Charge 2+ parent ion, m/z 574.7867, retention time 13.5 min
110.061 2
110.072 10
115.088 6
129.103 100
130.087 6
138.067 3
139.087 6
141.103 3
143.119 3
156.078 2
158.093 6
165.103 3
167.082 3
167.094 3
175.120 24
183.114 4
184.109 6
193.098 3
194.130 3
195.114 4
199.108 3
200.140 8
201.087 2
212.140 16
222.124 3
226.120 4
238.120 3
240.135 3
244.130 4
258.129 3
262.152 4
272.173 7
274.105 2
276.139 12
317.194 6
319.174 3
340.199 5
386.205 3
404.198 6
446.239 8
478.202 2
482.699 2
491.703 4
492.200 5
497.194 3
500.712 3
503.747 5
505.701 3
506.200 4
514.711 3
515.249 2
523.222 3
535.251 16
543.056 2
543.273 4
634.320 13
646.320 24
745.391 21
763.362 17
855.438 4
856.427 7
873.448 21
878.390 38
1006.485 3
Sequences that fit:
  AAKDEVSE[+57.0215]SR	70%
  something else	30%
Peaks accounted for:
y7	878.390
y1	175.120
y6	763.362
y4	535.251
y5	634.320
a2	115.088
y1-NH3	158.093
y8^2	503.747
y2	262.152
b4	386.205
y8	1006.485
b5^2	258.129
b5	515.249

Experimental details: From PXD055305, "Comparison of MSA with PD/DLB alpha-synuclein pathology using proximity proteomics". Organism(s): Homo sapiens. The enzyme used for digestion was trypsin. Which instrument and fragmentation? Orbitrap Fusion and HCD.